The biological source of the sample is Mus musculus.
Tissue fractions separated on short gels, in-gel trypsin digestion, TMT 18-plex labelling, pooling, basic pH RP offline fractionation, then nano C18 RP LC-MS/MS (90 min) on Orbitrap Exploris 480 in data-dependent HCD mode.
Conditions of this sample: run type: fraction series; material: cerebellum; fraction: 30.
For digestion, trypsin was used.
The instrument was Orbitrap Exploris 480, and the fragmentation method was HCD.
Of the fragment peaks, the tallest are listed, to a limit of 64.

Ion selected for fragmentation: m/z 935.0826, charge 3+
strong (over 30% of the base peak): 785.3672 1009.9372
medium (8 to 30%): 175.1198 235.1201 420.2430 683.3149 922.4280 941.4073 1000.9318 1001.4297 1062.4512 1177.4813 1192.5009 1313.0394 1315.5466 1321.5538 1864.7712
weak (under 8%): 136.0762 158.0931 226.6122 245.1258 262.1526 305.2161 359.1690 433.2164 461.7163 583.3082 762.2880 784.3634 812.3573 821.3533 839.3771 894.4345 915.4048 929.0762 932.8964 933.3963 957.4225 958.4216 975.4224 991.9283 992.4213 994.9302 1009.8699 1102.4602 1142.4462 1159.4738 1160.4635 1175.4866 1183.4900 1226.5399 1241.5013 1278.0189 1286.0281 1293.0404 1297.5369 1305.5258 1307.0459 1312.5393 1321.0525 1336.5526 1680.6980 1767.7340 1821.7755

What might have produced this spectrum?
(tmtpro)-DYSDHPSGGSYRDSYESYGNSR (confident)

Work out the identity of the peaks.
immonium Y = 136.08, y1-NH3+ = 158.09, y1+ = 175.12, int(HP) = 235.12, y2-NH3+ = 245.13, y2+ = 262.15, tag ion = 305.22, y3-NH3+ = 359.17, b1+ = 420.24, y4+ = 433.22, b5++ = 461.72, b2+ = 583.31, y6+ = 683.31, b4+ = 785.37, y7+ = 812.36, a5+ = 894.43, b5+ = 922.43, precursor-H2O+++ = 929.08, y17-NH3++ = 932.90, y17-NH3++ M+1 = 933.40, y17++ = 941.41, y8+ = 975.42, y18-H2O++ = 1000.93, y18-NH3++ = 1001.43, y18++ = 1009.94, y9+ = 1062.45, y20-NH3++ = 1102.46, y10-H2O+ = 1159.47, y10-NH3+ = 1160.46, y10+ = 1177.48, y21-H2O++ = 1183.49, y21++ = 1192.50, y15-NH3+ = 1680.70, y16-NH3+ = 1767.73, y17-NH3+ = 1864.77

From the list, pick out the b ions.
b1, b2, b4 and b5.

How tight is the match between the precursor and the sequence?
+6.5 ppm, based on a calculated m/z of 935.0766.

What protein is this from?
RNA-binding motif protein, X chromosome (Rbmx, Q9WV02), residues 271 to 292; the same sequence is also encoded elsewhere (other genes: 2).

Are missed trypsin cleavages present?
1, after R12.